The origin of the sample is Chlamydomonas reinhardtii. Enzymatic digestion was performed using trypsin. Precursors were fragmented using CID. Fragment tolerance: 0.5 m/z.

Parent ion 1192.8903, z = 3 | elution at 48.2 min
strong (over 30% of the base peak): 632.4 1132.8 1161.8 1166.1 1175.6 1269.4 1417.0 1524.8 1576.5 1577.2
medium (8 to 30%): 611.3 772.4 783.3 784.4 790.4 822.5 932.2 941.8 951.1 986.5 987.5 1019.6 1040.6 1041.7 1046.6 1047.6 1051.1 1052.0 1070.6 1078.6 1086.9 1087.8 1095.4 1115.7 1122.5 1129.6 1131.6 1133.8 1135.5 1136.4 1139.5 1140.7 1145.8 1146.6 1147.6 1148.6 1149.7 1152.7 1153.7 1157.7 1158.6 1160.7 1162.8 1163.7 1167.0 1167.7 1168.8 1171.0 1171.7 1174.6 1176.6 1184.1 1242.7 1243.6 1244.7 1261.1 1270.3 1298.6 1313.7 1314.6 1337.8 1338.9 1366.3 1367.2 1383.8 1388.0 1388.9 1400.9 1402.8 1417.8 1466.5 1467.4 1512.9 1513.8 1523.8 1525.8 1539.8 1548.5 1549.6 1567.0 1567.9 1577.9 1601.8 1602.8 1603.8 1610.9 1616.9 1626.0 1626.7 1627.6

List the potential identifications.
- AAALVGYVTGHGSEPEAGC(cam)AEFC(cam)PVSHTLYVNGR	99%

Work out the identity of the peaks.
822.5 y7; 1046.6 y9; 1242.7 y11; 1402.8 y12; 1019.6 y18(2+); 1132.8 y20(2+); 1269.4 y23(2+); 1337.8 y24(2+); 1366.3 y25(2+); 1417.0 y26(2+); 1466.5 y27(2+); 1576.5 y29(2+); 1626.0 y30(2+); 1040.6 b11; 1313.7 b14; 1539.8 b16; 1610.9 b17; 1567.0 b30(2+); 1145.8 y10 or y32(3+); 1041.7 b11 13C; 1047.6 y9 13C; 1243.6 y11 13C; 1314.6 b14 13C

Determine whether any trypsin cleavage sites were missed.
None were missed.

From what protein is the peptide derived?
Peptide-N-glycosidase F N-terminal domain-containing protein (CHLRE_10g422500v5, A0A2K3D997), residues 876 to 909.